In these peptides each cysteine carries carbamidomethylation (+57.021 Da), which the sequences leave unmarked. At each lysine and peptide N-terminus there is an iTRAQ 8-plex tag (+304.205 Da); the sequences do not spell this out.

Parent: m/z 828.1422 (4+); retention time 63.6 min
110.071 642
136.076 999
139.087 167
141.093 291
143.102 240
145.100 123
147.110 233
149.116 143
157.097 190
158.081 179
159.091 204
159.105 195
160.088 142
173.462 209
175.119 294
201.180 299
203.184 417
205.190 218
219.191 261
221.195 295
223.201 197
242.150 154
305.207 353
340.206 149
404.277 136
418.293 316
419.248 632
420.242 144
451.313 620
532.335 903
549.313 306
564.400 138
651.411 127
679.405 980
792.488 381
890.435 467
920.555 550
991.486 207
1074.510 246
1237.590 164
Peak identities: {"175.12": "y1 +R", "549.31": "y4 +FVQ", "890.44": "y7 +PED", "991.49": "y8 +T", "419.25": "b1 +N", "532.34": "b2 +I", "679.41": "b3 +F", "792.49": "b4 +L", "920.56": "b5 +Q", "1237.59": "y10-CH4SO", "651.41": "a3", "242.15": "int. LQ", "110.07": "Imm-H", "136.08": "Imm-Y"}
Assignment: NIFLQYASTEVDGEHYM[+15.9949]TPEDFVQR, 0.90
Mods: oxidation on M17
Formula: C140[13C]7H217N36[15N]O48S
Theoretical neutral mass: 3308.5603 Da
Precursor error: -6.2 ppm
Cleavages seen: 9 of 24
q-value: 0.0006
Precursor neutral mass: 3308.540 Da

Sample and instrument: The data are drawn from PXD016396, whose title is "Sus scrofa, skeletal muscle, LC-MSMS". Sample species: Sus scrofa domesticus. Sample conditions: run type: fraction series; strain: Duroc x Landrace x Large White crossbred; material: longissimus dorsi skeletal muscle; multiplexed diets: control (1.31% lysine), lysine deficiency (0.83% lysine), lysine rescue, pooled reference; fraction: 14. Digestion protease: trypsin. Run on Orbitrap Fusion, fragmented with HCD.